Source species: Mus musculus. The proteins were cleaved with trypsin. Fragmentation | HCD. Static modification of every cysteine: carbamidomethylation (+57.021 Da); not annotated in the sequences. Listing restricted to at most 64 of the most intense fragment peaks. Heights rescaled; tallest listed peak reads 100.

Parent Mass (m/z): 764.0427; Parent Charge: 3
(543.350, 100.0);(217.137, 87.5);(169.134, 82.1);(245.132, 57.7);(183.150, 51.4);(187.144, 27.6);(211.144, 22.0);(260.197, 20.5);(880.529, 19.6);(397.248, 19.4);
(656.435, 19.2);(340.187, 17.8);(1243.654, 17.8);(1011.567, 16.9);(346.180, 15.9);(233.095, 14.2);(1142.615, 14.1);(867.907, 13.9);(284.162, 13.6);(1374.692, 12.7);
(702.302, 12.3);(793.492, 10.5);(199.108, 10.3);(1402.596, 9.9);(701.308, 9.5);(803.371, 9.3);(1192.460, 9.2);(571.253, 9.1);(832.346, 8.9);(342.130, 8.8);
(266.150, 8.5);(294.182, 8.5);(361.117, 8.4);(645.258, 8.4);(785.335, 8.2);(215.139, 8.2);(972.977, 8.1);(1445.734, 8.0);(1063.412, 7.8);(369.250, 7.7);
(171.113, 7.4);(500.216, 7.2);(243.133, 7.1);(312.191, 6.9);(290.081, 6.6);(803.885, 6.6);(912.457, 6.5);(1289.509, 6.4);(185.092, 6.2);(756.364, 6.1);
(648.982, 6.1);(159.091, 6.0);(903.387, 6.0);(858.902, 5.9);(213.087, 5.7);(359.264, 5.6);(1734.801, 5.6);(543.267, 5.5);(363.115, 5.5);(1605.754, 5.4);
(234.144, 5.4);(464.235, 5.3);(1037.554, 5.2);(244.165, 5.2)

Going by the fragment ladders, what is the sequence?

Given a precursor m/z of 764.0427 and a charge of 3+, the neutral mass equals 2289.106 Da.

The y-ion series, read from the C-terminus, with a start of 19.018 (water plus a proton):
y2 260.197: +241.179 = a gap consistent with K + L/I
y3 359.264: +99.067 = V
y5 543.350: +184.086 = a gap consistent with P + S
y6 656.435: +113.085 = L/I
y7 793.492: +137.057 = H
y8 880.529: +87.037 = S
y9 1011.567: +131.038 = M
y10 1142.615: +131.048 = M
y11 1243.654: +101.039 = T
y12 1374.692: +131.038 = M
y13 1445.734: +71.042 = A
y14 1605.754: +160.020 = C(+57.02)
y15 1734.801: +129.047 = E
Mass difference, last y ion to MH+: 555.31 = unidentified residues

b series | from N-terminus | start H+ (1.007):
b2 245.132: +244.125 = a gap consistent with F + P, or L/I + M
b3 346.180: +101.048 = T

Given the precursor mass, the b ion at 346.180 and the y ion at 1734.801 break bonds that are 210.14 apart: a gap consistent with L/I + P

So far the sequence reads {244.125}T{210.14}ECAMTMMSHL{184.086}V{241.179}, with masses in place of the unread parts. Each L may be isoleucine.

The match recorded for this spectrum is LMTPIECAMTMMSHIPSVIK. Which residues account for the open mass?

LM accounts for the 244.125 gap (calc. 244.125).
PI accounts for the 210.14 gap (calc. 210.137).
PS accounts for the 184.086 gap (calc. 184.085).
IK accounts for the 241.179 gap (calc. 241.179).
Whole peptide: calculated 2289.106 Da, measured 2289.106.

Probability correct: 0.99
Fragment annotation: 543.350: y5, 217.137: a2, 245.132: b2, 183.150: int. PI-CO, 211.144: int. PI, 260.197: y2, 880.529: y8, 397.248: y7++, 656.435: y6, 340.187: int. PIE, 1243.654: y11, 1011.567: y9, 346.180: b3, 233.095: int. MT, 1142.615: y10, 867.907: y15++, 284.162: int. PSV, 1374.692: y12, 793.492: y7, 199.108: int. TP, 571.253: int. PIECA, 266.150: int. PSV-H2O, 294.182: int. TPI-H2O, 361.117: int. ECA, 215.139: y4-NH3++, 972.977: y17++, 1445.734: y13, 171.113: int. TP-CO, 500.216: int. PIEC, 243.133: int. IE, 312.191: int. TPI, 290.081: int. EC, 185.092: int. PS, 648.982: y17+++, 858.902: y15-H2O++, 359.264: y3, 1734.801: y15, 363.115: int. CAM, 1605.754: y14